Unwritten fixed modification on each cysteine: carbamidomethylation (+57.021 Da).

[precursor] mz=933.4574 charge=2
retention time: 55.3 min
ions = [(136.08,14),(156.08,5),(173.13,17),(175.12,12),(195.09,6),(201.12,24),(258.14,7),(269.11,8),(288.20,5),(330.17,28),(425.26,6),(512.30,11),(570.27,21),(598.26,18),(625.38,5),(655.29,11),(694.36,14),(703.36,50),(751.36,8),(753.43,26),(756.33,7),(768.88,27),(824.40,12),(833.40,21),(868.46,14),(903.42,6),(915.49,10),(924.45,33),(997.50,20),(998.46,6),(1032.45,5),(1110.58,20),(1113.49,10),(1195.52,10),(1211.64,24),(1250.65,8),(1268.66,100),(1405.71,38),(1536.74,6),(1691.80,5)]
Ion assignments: a2 (173.13), y1 (175.12), int. HG (195.09), b2 (201.12), int. MH (269.11), y2 (288.20), b3 (330.17), y3 (425.26), y4 (512.30), a5 (570.27), b5 (598.26), y5 (625.38), b6 (655.29), y12-H2O++ (694.36), y12++ (703.36), y6 (753.43), b7 (756.33), y13++ (768.88), y14-H2O++ (824.40), y14++ (833.40), y7 (868.46), parent-H2O++ (924.45), y8 (997.50), b9 (998.46), y9 (1110.58), b10 (1113.49), y10 (1211.64), y11-H2O (1250.65), y11 (1268.66), y12 (1405.71), y13 (1536.74), b15 (1691.80)
Assignment: SIEMHGTLEDQLSHLR [very high]
Mods: none; Share of listed intensity explained: 90%; Backbone bonds with an ion: 14 of 15; From protein: Alpha-actinin-1 (ACTN1, P12814); Order taken from the database: S1-I2

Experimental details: The sample is from Homo sapiens. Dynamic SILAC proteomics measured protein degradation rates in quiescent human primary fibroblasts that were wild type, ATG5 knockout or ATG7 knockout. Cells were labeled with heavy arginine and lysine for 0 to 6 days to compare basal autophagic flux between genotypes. Sample conditions: strain: HCA2-hTert; material: primary fibroblasts; genotype: ATG7 knockout; treatment: heavy SILAC labeling (13C6 Arg, 13C6 Lys); time: 4 days of labeling; medium: SILAC MEM with 15% dialyzed FBS; setting: confluent quiescent culture. The fragmentation method was HCD.